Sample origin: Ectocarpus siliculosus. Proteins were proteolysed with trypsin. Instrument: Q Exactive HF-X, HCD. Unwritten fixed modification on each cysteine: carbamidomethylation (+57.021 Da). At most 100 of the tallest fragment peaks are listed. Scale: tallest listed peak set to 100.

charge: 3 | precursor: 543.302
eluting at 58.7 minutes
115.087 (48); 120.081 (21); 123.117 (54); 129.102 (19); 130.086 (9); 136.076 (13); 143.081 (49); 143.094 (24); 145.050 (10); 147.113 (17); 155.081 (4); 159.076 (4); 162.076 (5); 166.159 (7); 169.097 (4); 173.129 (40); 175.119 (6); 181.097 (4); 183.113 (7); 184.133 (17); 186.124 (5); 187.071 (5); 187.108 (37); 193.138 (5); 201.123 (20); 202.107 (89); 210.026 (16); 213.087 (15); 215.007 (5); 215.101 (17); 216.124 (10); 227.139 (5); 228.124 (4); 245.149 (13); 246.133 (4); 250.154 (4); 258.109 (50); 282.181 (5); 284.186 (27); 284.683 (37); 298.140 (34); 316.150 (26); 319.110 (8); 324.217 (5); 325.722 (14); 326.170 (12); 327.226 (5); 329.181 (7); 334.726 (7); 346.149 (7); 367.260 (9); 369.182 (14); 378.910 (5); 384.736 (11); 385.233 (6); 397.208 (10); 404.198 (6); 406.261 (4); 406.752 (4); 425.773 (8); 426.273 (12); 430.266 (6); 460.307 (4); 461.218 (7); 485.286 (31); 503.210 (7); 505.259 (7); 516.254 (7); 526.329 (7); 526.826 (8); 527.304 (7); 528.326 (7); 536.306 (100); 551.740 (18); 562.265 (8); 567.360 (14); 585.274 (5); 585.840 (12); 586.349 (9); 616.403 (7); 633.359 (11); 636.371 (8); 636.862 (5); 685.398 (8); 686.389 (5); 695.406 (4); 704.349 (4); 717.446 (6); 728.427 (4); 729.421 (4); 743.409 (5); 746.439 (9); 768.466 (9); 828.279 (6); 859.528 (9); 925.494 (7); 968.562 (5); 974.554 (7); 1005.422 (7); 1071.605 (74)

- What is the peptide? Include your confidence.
  AADVTVPDLLKQTEK
Estimated probability: 99%

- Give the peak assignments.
  y1 = 147.11, y4 = 505.26, y5 = 633.36, y6 = 746.44, y7 = 859.53, y7^2+ = 430.27, y8 = 974.55, y9 = 1071.61, y9^2+ = 536.31, y10^2+ = 585.84, y11^2+ = 636.37, y13^2+ = 743.41, b2 = 143.08, b3 = 258.11, y1-18 = 129.10, y1-17 = 130.09, y6-18 = 728.43, y6-17 = 729.42, y9-18^2+ = 527.30, a2 = 115.09, internal DVT-18 = 298.14, internal DVT = 316.15, internal PDL = 326.17, internal PDLLKQ = 695.41

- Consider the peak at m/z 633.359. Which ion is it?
  Ion: y5. m/z: 633.359. Corresponds to the last 5 residues (KQTEK), charge 1+.

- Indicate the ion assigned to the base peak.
  m/z 536.306 is assigned as y9^2+, that is, the last 9 residues (PDLLKQTEK), charge 2+.